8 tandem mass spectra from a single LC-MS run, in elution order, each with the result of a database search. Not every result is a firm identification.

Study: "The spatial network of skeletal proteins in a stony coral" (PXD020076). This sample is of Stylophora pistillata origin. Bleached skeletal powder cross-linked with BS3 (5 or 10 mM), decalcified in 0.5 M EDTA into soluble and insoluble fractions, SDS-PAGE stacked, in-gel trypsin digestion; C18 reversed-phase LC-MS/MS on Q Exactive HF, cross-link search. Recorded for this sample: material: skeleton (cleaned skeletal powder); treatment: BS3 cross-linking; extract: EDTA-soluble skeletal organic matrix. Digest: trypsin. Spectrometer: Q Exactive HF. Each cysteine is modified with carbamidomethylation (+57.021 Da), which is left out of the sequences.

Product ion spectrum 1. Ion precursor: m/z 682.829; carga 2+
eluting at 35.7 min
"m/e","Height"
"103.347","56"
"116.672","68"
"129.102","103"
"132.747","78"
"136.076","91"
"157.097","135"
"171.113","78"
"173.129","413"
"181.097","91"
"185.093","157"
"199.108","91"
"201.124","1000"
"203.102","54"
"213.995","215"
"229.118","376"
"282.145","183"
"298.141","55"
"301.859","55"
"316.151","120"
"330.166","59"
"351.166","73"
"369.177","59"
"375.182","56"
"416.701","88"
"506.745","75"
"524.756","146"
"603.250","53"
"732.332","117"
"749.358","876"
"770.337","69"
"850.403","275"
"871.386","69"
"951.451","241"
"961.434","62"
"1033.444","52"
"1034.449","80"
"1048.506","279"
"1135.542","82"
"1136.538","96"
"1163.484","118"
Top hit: DISPTTPNNNYK with an M+1 precursor, fairly confident
Interpreted peaks:
m/z 201.12: a2
m/z 749.36: y6
m/z 229.12: b2
m/z 1048.51: y9
m/z 850.40: y7
m/z 951.45: y8
m/z 185.09: int. SP
m/z 524.76: y9++
m/z 157.10: int. SP-CO
m/z 316.15: b3
m/z 732.33: y6-NH3
m/z 129.10: y1-H2O
m/z 1136.54: y10 isotope
m/z 181.10: int. PT-H2O
m/z 199.11: int. PT
m/z 136.08: imm. Y
m/z 416.70: y7-H2O++
m/z 1135.54: y10
m/z 171.11: int. PT-CO
m/z 375.18: y6++
m/z 298.14: b3-H2O
m/z 203.10: int. TT
m/z 603.25: int. PNNNY

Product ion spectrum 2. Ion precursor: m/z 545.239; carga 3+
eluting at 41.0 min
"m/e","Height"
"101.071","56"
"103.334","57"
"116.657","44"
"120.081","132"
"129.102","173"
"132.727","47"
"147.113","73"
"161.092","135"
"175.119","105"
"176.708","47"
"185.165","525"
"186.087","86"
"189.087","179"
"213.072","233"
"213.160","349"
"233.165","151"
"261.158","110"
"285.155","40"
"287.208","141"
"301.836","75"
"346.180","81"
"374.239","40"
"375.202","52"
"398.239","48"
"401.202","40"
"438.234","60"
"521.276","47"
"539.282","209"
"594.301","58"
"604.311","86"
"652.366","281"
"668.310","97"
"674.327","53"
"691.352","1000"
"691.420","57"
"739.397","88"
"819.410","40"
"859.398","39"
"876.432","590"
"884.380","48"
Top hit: IFNM(+15.99)GGNSEMM(+31.99)LNK, doubtful; alternatively IFNM(+15.99)GGNSEM(+31.99)MLNK, doubtful
These differ only in where the modification sits.
Interpreted peaks, assuming the first:
m/z 129.10: y1-H2O
m/z 233.17: a2
m/z 120.08: imm. F
m/z 261.16: b2
m/z 668.31: y5
m/z 147.11: y1
m/z 375.20: b3
m/z 884.38: y7
m/z 374.24: y3

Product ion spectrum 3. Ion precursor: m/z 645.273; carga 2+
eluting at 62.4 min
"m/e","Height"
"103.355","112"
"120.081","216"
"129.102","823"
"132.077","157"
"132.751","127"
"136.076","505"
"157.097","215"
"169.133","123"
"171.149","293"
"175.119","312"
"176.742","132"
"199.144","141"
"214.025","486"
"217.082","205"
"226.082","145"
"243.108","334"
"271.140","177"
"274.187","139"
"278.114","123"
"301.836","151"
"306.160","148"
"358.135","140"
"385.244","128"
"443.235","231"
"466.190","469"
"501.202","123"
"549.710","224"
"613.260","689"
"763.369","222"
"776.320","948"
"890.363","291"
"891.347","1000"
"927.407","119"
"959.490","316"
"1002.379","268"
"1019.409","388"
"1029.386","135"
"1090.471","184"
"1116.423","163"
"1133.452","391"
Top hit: GVNQN(+0.98)YFCMR, fairly confident
Interpreted peaks:
m/z 891.35: y6
m/z 776.32: y5
m/z 129.10: a2
m/z 613.26: y4
m/z 136.08: imm. Y
m/z 466.19: y3
m/z 1133.45: y8
m/z 1019.41: y7
m/z 243.11: int. NQ
m/z 175.12: y1
m/z 1002.38: y7-NH3
m/z 120.08: imm. F
m/z 157.10: b2
m/z 271.14: b3
m/z 1116.42: y8-NH3
m/z 306.16: y2
m/z 358.14: int. NQN(+0.98)

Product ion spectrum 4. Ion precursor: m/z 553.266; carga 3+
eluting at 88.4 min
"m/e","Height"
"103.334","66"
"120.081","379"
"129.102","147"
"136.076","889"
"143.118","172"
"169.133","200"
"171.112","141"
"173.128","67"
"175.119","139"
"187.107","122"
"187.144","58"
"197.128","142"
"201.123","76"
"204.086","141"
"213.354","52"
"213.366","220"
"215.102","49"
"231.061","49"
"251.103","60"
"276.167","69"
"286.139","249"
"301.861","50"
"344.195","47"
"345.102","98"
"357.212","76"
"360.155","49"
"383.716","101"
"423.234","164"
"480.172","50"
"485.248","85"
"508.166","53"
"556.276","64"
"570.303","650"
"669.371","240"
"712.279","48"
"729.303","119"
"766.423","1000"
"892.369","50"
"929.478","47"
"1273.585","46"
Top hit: VADVN(+0.98)DNYPVFFTR, leaning; alternatively VADVNDN(+0.98)YPVFFTR, doubtful
These differ only in where the modification sits.
Interpreted peaks, assuming the first:
m/z 766.42: y6
m/z 136.08: imm. Y
m/z 570.30: y4
m/z 120.08: imm. F
m/z 286.14: b3
m/z 669.37: y5
m/z 169.13: int. PV-CO
m/z 143.12: a2
m/z 423.23: y3
m/z 197.13: int. PV
m/z 171.11: b2
m/z 175.12: y1
m/z 187.11: int. DV-CO
m/z 729.30: b7
m/z 383.72: y6++
m/z 345.10: int. N(+0.98)DN
m/z 276.17: y2
m/z 508.17: int. N(+0.98)DNY
m/z 892.37: b8
m/z 231.06: int. N(+0.98)D
m/z 215.10: int. DV
m/z 712.28: b7-NH3
m/z 929.48: y7
m/z 344.20: int. PVF
m/z 1273.59: y10

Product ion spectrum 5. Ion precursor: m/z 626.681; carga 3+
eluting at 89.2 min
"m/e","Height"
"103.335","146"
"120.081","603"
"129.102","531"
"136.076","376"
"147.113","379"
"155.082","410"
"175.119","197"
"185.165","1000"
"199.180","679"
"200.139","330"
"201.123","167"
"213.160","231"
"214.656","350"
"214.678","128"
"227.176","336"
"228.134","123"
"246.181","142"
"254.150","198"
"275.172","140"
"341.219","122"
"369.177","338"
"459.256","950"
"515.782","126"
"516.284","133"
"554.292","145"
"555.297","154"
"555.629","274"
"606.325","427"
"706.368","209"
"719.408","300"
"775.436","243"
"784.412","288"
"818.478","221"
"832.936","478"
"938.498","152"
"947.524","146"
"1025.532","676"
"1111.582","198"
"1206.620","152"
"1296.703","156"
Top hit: VIPGVN(+0.98)GKYEVLFPSGAK with an M+2 precursor, fairly confident
Interpreted peaks:
m/z 185.17: a2
m/z 459.26: y5
m/z 120.08: imm. F
m/z 129.10: y1-H2O
m/z 606.33: y6
m/z 147.11: y1
m/z 136.08: imm. Y
m/z 369.18: int. PGVN(+0.98)
m/z 200.14: y2-H2O
m/z 719.41: y7
m/z 555.63: y16+++ isotope
m/z 213.16: b2
m/z 818.48: y8
m/z 254.15: int. PGV
m/z 201.12: y2-NH3
m/z 555.30: y16+++
m/z 947.52: y9
m/z 554.29: int. PGVN(+0.98)GK
m/z 275.17: y3

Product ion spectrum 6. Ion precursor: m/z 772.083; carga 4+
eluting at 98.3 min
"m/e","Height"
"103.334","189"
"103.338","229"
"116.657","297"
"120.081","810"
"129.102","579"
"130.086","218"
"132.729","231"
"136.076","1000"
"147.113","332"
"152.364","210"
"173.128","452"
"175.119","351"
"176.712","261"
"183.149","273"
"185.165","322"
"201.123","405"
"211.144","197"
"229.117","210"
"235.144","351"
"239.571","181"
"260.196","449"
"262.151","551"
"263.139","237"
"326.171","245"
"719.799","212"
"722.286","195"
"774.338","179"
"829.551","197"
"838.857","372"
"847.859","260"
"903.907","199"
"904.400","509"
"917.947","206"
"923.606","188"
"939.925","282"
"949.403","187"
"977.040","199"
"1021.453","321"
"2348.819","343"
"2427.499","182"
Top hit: LSGGPLDCDEYALQQFHFHFGCEN(+0.98)SR, doubtful
Interpreted peaks:
m/z 136.08: imm. Y
m/z 120.08: imm. F
m/z 262.15: y2
m/z 904.40: y14++
m/z 173.13: a2
m/z 201.12: b2
m/z 838.86: y13-H2O++
m/z 175.12: y1
m/z 1021.45: y16++
m/z 939.93: y15++
m/z 183.15: int. PL-CO
m/z 847.86: y13++
m/z 326.17: int. PLD
m/z 719.80: y11++
m/z 229.12: int. LD
m/z 211.14: int. PL

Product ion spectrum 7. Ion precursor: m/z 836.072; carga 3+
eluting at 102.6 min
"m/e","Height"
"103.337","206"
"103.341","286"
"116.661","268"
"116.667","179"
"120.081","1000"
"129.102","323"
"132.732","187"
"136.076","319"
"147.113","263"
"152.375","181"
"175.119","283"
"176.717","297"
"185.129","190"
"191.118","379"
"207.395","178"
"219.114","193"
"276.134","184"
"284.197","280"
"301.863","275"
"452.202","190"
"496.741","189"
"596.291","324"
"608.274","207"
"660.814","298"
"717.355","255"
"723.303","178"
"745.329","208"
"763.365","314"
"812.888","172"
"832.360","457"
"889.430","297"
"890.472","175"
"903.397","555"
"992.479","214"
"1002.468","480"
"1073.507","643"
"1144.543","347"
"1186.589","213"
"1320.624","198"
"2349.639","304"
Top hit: AFGPGADILQQAELAVASHSDCVK, carrying a sodium ion in place of a proton (+21.982 Da) at an undetermined site, tentative
Interpreted peaks:
m/z 120.08: imm. F
m/z 1073.51: y10
m/z 903.40: y8
m/z 1002.47: y9
m/z 832.36: y7
m/z 191.12: a2
m/z 1144.54: y22++
m/z 129.10: y1-H2O
m/z 763.37: y22+++
m/z 284.20: int. LAV
m/z 147.11: y1
m/z 992.48: b10
m/z 1186.59: y11
m/z 745.33: y6
m/z 608.27: y5
m/z 1320.62: b13
m/z 219.11: b2
m/z 185.13: int. LA
m/z 452.20: y8++
m/z 276.13: b3
m/z 812.89: y15-H2O++

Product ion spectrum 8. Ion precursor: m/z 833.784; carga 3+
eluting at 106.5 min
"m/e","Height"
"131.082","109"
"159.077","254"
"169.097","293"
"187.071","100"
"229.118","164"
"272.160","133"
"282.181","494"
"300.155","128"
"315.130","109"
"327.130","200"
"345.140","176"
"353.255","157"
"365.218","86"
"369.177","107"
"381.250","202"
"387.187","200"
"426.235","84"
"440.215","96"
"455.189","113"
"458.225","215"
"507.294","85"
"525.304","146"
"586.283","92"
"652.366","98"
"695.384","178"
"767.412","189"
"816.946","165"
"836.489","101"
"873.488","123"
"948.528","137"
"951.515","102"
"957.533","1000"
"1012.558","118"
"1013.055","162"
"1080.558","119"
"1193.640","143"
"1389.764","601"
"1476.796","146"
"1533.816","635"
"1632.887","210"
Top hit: SAIDAQPALVGSPVLEDALKETFK, leaning
Interpreted peaks:
m/z 957.53: y18++
m/z 1533.82: y14
m/z 1389.76: y12
m/z 282.18: int. PAL
m/z 169.10: int. PA
m/z 159.08: b2
m/z 458.23: b5
m/z 1632.89: y15
m/z 381.25: int. PALV
m/z 387.19: b4
m/z 767.41: y14++
m/z 695.38: y12++
m/z 816.95: y15++
m/z 229.12: int. ID
m/z 1013.06: y19-NH3++
m/z 1476.80: y13
m/z 525.30: int. PALVGS
m/z 1193.64: y10
m/z 272.16: b3
m/z 300.16: int. AID
m/z 873.49: y16++
m/z 1080.56: y9
m/z 1012.56: y19-H2O++
m/z 131.08: a2
m/z 315.13: int. DAQ
m/z 369.18: b4-H2O
m/z 951.52: y8
m/z 836.49: y7
m/z 187.07: int. DA
m/z 652.37: y5
m/z 440.22: b5-H2O
m/z 586.28: b6